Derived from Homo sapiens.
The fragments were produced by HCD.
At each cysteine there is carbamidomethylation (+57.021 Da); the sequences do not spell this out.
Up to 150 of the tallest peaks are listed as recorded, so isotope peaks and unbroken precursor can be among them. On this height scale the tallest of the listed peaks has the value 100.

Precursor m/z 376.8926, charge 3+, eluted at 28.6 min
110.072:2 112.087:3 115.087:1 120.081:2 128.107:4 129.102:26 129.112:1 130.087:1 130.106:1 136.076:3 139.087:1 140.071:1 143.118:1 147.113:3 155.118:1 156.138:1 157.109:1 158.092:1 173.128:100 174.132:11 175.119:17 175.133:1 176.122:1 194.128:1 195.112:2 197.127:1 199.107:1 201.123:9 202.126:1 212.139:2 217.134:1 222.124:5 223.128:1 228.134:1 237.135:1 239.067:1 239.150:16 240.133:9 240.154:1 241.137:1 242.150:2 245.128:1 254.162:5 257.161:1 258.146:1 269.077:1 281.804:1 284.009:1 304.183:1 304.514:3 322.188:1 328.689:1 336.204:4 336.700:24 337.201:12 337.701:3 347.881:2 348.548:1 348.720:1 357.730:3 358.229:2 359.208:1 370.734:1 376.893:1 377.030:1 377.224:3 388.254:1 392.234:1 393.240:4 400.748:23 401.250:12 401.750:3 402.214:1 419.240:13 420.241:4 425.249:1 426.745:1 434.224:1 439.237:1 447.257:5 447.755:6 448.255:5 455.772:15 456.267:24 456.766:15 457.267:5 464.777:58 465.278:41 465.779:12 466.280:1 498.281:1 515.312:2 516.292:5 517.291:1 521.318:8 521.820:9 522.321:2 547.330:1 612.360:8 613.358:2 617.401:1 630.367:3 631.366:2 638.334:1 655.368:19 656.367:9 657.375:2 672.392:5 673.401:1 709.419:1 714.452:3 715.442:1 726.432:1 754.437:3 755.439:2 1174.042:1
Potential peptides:
* SLQKPRPFR, 0.99
Modifications: none | Molecular formula: C51H85N17O12 | Theoretical neutral mass: 1127.6564 Da | Mass error: -0.3 ppm | Source protein: Leucine-rich repeat-containing protein 42 (LRRC42, Q9Y546) | Position in protein: 37-45 | Protein's organism: Homo sapiens | Residues whose order the peaks leave open: P5-R6
Peak annotations: 112.087 (imm R-NH3) | 120.081 (imm F) | 157.109 (y1-H2O+) | 158.092 (y1-NH3+) | 173.128 (a2+) | 174.132 (a2+ iso1) | 175.119 (y1+) | 175.133 (a2+ iso2) | 176.122 (y1+ iso1) | 201.123 (b2+) | 202.126 (b2+ iso1) | 217.134 (PF-CO internal) | 242.150 (LQ internal) | 245.128 (PF internal) | 254.162 (PR internal) | 257.161 (QK internal) | 322.188 (y2+) | 336.700 (y5++) | 337.201 (y5++ iso1) | 337.701 (y5++ iso2) | 347.881 (y8+++) | 376.893 (precursor+++) | 392.234 (y6-NH3++) | 400.748 (y6++) | 401.250 (y6++ iso1) | 401.750 (y6++ iso2) | 402.214 (y3-NH3+) | 419.240 (y3+) | 420.241 (y3+ iso1) | 456.267 (y7-NH3++) | 456.766 (y7-NH3++ iso1) | 457.267 (y7-NH3++ iso2) | 464.777 (y7++) | 465.278 (y7++ iso1) | 465.779 (y7++ iso2) | 466.280 (y7++ iso3) | 498.281 (PRPF internal) | 521.318 (y8++) | 521.820 (y8++ iso1) | 522.321 (y8++ iso2) | 655.368 (y5-NH3+) | 656.367 (y5-NH3+ iso1) | 657.375 (y5-NH3+ iso2) | 672.392 (y5+) | 673.401 (y5+ iso1)